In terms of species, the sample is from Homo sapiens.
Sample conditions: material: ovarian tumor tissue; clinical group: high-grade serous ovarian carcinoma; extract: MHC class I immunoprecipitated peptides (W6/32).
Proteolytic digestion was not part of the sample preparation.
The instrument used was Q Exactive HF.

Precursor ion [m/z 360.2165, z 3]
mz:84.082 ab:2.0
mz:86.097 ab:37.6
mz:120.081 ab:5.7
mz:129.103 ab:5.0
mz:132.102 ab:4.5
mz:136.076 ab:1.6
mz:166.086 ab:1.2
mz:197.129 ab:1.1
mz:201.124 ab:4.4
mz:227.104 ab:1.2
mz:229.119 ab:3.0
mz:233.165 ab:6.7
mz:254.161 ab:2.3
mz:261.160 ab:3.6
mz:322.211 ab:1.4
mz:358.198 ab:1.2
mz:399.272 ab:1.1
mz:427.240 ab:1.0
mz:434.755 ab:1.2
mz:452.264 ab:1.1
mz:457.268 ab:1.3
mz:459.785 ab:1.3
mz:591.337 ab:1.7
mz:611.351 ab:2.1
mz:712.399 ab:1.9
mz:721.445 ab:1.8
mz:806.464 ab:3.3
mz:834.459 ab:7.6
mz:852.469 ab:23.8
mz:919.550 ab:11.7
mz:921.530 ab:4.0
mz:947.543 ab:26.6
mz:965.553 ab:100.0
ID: LPRTPRPEL [very high]
Modified residues: none
Chemical formula: C48H83N15O13
Cleavages seen: 6 of 8
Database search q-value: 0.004
Protein: Zinc finger protein 710 (ZNF710, Q8N1W2)
Taxon: Homo sapiens
Neutral mass: 1077.628 Da
Residues the ladder does not order: P5-R6, P7-E8
Matched peaks: 86.097 imm. L/I, 132.102 y1, 227.104 internal-PE, 254.161 internal-PR, 358.198 y3, 434.755 y7++, 452.264 internal-PRTP, 611.351 y5, 712.399 y6, 721.445 b6, 919.550 a8, 947.543 b8, 965.553 y8